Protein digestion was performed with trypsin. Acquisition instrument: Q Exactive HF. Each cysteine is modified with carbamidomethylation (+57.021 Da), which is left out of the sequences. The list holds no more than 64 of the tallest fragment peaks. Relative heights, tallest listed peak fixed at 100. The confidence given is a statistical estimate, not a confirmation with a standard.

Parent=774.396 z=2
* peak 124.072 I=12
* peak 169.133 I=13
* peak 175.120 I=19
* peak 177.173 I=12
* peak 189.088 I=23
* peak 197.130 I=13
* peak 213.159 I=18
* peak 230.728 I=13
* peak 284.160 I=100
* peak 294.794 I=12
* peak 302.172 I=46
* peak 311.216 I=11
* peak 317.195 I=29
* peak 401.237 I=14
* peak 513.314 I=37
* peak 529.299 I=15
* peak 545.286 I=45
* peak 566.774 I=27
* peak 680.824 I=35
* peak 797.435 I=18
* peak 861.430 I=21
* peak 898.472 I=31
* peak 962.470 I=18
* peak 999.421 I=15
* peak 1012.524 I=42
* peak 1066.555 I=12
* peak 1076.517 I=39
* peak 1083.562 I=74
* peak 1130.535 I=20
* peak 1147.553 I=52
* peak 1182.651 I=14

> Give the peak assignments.
175.120 → y1
317.195 → y3
513.314 → y5
861.430 → y8
962.470 → y9
1076.517 → y10
1147.553 → y11
189.088 → b2
302.172 → b3
401.237 → b4
898.472 → y9-CH4SO
1012.524 → y10-CH4SO
1083.562 → y11-CH4SO
1130.535 → y11-NH3
284.160 → b3-H2O
169.133 → internal PV-CO
197.130 → internal PV
213.159 → internal LV

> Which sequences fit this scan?
TSLVANTSNM[Oxidation]PVAAR (prob. 99%)

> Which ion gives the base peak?
For m/z 284.160, the assignment is b3-H2O: the first 3 residues (TSL), charge 1+ after loss of water.

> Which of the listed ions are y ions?
y1, y3, y5, y8, y9, y10 and y11.